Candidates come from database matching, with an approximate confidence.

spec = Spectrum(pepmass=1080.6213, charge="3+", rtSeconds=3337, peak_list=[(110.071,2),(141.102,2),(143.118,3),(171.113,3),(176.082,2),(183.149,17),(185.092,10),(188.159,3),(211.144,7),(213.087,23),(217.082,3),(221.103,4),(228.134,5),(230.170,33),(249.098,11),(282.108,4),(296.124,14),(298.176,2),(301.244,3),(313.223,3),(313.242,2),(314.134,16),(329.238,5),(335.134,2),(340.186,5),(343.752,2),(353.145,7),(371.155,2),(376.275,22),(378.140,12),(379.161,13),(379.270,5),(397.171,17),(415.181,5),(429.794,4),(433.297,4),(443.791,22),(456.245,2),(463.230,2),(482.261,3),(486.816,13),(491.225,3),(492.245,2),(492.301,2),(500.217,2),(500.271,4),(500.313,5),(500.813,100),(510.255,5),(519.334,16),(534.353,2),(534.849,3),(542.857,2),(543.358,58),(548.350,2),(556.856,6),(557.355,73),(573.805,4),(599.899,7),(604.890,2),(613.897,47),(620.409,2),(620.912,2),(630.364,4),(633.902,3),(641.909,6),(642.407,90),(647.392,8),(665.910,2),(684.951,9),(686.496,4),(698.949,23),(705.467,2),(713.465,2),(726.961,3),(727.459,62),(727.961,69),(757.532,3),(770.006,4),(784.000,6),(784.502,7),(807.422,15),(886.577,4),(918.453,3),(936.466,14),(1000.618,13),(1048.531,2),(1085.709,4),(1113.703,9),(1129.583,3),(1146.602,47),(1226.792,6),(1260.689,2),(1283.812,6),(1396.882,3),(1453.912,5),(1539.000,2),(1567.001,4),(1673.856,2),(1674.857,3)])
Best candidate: [TMT6plex]-VK[TMT6plex]AENIIGLGLPDTTIPIEC[Carbamidomethyl]QE[Methyl]K[TMT6plex] - 90%
Calculated monoisotopic mass: 3238.8455 Da
Error: -1.1 ppm
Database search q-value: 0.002
Order not shown by the fragments: P12-I16, P17-I18
Annotated peaks:
- internal IG-CO, 143.118
- internal IG, 171.113
- internal LP-CO, 183.149
- internal PD-CO, 185.092
- internal LP, 211.144
- internal PD, 213.087
- internal DT, 217.082
- internal NI, 228.134
- intact tag, 230.170
- internal PDT-H2O, 296.124
- a1, 301.244
- internal PDT, 314.134
- b1, 329.238
- internal PIE, 340.186
- b2 2+, 343.752
- y1, 376.275
- b3 2+, 379.270
- internal PDTT, 415.181
- b4 2+, 443.791
- b5-NH3 2+, 492.301
- internal PIEC[Carbamidomethyl], 500.217
- b5 2+, 500.813
- y2, 519.334
- b6-H2O 2+, 548.350
- b6 2+, 557.355
- y7 2+, 573.805
- b7-H2O 2+, 604.890
- b7 2+, 613.897
- y3-NH3, 630.364
- b8 2+, 642.407
- y3, 647.392
- b2, 686.496
- b9 2+, 698.949
- b10 2+, 727.459
- b10 2+ iso1, 727.961
- b3, 757.532
- b11 2+, 784.000
- b11 2+ iso1, 784.502
- y4, 807.422
- b4, 886.577
- y5-H2O, 918.453
- y5, 936.466
- b5, 1000.618
- a6, 1085.709
- b6, 1113.703
- y7-NH3, 1129.583
- y7, 1146.602
- b7, 1226.792
- b8, 1283.812
- b9, 1396.882
- b10, 1453.912
- a11, 1539.000
- b11, 1567.001
- y12, 1673.856
- y12 iso1, 1674.857

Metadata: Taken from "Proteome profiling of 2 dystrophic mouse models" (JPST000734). Organism of origin: Mus musculus. Sample conditions: strain: C57BL/6 background; material: tibialis anterior muscle; health: mixed: healthy and Duchenne muscular dystrophy models; multiplexed genotypes: wild type, mdx, mdx52 (3 mice each); fraction: IEF fraction 57. The digestion used trypsin. Note that the data were acquired on Q Exactive with HCD fragmentation.